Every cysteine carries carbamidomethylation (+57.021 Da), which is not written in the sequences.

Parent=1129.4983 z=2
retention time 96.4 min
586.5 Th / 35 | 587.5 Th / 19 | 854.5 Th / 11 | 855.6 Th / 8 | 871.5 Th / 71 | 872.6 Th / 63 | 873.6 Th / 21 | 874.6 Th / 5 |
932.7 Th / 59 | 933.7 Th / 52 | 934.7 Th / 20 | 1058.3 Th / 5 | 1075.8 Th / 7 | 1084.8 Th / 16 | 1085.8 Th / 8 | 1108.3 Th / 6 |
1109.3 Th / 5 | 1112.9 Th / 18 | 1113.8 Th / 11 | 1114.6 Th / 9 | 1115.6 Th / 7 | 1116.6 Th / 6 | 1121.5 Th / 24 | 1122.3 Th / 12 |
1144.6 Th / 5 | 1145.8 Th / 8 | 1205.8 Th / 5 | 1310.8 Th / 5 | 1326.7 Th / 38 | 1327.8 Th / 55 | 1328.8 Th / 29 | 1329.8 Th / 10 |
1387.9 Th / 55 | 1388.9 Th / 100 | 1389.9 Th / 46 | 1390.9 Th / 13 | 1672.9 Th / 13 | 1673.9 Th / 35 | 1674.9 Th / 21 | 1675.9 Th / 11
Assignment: RECYFDTAAPDACDNILAR
Conf.: uncertain, 60%
Runners-up: something else (uncertain, 40%)
Observed mass: 2256.982 Da
Explained peaks:
y5 586.5
b6-NH3 854.5
b6-NH3 isotope 855.6
b6 871.5
y8 932.7
b9 1114.6
b9 isotope 1115.6
y10 1144.6
b11 1326.7
y13 1387.9
b14 1672.9

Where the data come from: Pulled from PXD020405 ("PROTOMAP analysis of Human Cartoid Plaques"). Taxonomy: Homo sapiens. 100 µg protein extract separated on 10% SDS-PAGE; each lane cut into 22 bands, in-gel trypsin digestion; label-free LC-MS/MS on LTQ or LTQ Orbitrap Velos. Sample details: material: carotid atherosclerotic plaque tissue; clinical group: carotid atherosclerosis; method: SDS-PAGE in-gel tryptic digest, label-free LC-MS/MS; fraction: gel band 2. Peptides were generated by digestion with trypsin. Fragmentation was carried out by CID. Low-resolution MS/MS; allow 0.5 m/z on fragment masses.